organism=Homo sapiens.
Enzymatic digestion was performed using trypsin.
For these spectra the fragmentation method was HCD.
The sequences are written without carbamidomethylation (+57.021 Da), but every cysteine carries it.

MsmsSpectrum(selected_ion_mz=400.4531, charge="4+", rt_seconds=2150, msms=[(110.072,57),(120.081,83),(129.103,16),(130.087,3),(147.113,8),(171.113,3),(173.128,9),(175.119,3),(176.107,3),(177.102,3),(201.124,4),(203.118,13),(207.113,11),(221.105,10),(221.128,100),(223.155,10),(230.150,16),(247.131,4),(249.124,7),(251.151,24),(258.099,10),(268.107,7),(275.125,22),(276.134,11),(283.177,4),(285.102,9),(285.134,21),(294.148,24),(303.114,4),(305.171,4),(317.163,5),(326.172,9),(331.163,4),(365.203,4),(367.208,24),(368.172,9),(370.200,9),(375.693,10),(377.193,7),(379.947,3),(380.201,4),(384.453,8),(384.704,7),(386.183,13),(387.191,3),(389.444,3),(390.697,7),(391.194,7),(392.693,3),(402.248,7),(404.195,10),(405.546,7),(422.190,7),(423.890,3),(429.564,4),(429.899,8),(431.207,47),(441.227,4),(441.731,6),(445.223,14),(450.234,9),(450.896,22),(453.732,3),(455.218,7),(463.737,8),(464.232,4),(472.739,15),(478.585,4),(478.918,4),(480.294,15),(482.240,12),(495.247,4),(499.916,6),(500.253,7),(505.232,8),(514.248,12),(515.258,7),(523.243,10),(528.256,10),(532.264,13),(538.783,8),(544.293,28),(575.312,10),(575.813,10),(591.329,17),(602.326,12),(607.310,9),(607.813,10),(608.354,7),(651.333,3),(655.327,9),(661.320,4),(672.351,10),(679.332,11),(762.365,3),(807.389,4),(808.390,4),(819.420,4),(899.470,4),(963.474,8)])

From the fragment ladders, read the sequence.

The precursor ion at m/z 400.4531 carries charge 4+, so its neutral mass is 1597.783 Da.

Reading the y ions from the C-terminus, with water plus a proton (19.018) as the start:
y1 147.113: +128.095 = K
y2 294.148: +147.035 = M(+15.99)
y3 431.207: +137.059 = H
y4 544.293: +113.086 = L/I
y5 672.351: +128.058 = Q
y6 819.420: +147.069 = F
y8 963.474: +144.054 = a gap that fits G + S (order open)
From the last y ion to the whole peptide (MH+): 635.32 = a stretch that the mass alone does not identify

Take a proton (1.007) as the start and read the b series from the N-terminus:
b2 249.124: +248.117 = a gap that fits F + T (order open)
b3 386.183: +137.059 = H
b4 523.243: +137.060 = H

b 523.243 plus y 963.474 differs from the neutral mass plus two protons by 113.08 = L/I

These steps get as far as <gap 248.117>HHL<gap 144.054>FQLHM(ox)K, leaving the gaps open. L is written for L/I.

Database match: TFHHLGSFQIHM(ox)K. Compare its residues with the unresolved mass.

- TF: calculated 248.116, observed 248.117
- GS: calculated 144.053, observed 144.054
The whole peptide comes to 1597.782 Da, against 1597.783 measured.

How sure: high
Assigned peaks: 221.128: a2 | 120.081: immonium F | 110.072: immonium H | 431.207: y3 | 544.293: y4 | 294.148: y2 | 251.151: int(HL) | 367.208: y3-CH4SO | 450.896: y11+++ | 275.125: int(HH) | 285.134: int(FH) | 129.103: y1-H2O | 230.150: y2-CH4SO | 480.294: y4-CH4SO | 386.183: b3 | 482.240: y8++ | 276.134: int(FQ) | 575.813: y10-CH4SO++ M+1 | 607.813: y10++ M+1 | 523.243: b4 | 672.351: y5 | 223.155: int(HL-CO) | 575.312: y10-CH4SO++ | 528.256: b9++ | 285.102: int(HM(ox)) | 655.327: y5-NH3 | 368.172: b3-H2O | 607.310: y10++ | 505.232: b4-H2O | 147.113: y1 | 384.453: precursor-CH4SO++++ | 538.783: y9++ | 963.474: y8 | 384.704: precursor-CH4SO++++ M+1 | 390.697: b7++ | 500.253: y12+++ M+1 | 455.218: b8-H2O++ | 608.354: y5-CH4SO | 249.124: b2 | 499.916: y12+++ | 464.232: b8++ | 495.247: a4 | 247.131: int(HH-CO) | 819.420: y6 | 899.470: y8-CH4SO | 453.732: y7++ | 130.087: y1-NH3 | 762.365: b7-H2O | 171.113: int(LG)